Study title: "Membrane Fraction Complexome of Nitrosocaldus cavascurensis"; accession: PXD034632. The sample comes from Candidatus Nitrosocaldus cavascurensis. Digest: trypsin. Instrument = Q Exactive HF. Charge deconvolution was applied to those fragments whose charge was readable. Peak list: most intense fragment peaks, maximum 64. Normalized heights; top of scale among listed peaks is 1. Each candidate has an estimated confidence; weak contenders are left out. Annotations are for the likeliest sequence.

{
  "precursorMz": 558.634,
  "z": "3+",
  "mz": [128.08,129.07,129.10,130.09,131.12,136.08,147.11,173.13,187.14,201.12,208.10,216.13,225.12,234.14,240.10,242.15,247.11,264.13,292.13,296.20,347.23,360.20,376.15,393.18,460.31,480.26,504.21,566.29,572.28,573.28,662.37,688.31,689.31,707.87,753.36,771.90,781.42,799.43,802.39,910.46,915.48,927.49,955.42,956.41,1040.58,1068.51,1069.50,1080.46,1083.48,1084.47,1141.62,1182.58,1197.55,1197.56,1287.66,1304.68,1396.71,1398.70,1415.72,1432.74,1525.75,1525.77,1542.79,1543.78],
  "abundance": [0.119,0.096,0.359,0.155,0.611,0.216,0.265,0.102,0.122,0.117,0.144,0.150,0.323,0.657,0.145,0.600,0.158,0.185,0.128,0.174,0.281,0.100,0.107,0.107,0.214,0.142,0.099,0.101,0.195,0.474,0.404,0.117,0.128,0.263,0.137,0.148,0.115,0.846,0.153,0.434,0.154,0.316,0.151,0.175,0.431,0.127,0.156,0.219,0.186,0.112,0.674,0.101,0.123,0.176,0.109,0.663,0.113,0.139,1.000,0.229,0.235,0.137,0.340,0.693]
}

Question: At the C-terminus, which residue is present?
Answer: Lysine, symbol K.

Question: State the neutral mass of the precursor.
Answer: It is 1672.880 Da, since (m/z − 1.00728) × 3 gives that value.

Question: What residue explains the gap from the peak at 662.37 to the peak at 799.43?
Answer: The interval measures 137.06 and matches histidine (H), residue mass 137.06.

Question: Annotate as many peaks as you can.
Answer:
  129.10 y1-H2O
  130.09 y1-NH3
  136.08 Y immonium
  147.11 y1
  173.13 int(LS-CO)
  201.12 int(LS)
  216.13 y2-H2O
  225.12 b2-NH3
  234.14 y2
  242.15 b2
  264.13 int(QY-CO)
  292.13 int(QY)
  347.23 y3
  393.18 int(QYT)
  460.31 y4
  480.26 int(TLQH)
  662.37 y6
  707.87 y12-H2O++
  771.90 y13-H2O++
  781.42 y7-H2O
  799.43 y7
  910.46 y8-NH3
  927.49 y8
  1040.58 y9
  1141.62 y10
  1197.55 b10-NH3
  1287.66 y11-NH3
  1304.68 y11
  1415.72 y12-NH3
  1432.74 y12
  1542.79 y13-H2O
  1543.78 y13-NH3

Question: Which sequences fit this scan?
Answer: IQQYTLQHSDILSK (almost certain)